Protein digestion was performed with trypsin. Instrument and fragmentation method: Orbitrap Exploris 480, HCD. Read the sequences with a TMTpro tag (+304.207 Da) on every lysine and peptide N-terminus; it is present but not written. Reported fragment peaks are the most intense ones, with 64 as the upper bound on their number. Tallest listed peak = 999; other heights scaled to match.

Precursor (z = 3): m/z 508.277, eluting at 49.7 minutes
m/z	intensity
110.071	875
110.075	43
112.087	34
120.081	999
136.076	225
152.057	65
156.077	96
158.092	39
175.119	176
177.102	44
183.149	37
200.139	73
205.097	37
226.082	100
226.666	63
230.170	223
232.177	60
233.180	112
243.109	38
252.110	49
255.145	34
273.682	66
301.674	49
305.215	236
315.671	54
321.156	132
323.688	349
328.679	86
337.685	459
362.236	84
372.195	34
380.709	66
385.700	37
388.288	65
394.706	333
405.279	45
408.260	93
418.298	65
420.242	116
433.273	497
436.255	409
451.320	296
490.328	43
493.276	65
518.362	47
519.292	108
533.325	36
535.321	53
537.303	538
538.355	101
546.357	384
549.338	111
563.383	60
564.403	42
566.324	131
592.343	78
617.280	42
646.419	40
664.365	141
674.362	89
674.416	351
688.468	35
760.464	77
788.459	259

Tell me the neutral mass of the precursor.
The neutral mass is 1521.809 Da, from (m/z − 1.00728) × 3.

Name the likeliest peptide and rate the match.
MVGFDMSK
Chance of being right: 95%

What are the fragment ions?
imm F (120.081), tag ion (305.215), a1 (408.260), b1 (436.255), y1 (451.320), b2 (535.321), y2 (538.355), b3 (592.343)

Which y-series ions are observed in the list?
y1 and y2.

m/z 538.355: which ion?
m/z: 538.355 | Ion: y2 | Description: the last 2 residues (SK), charge 1+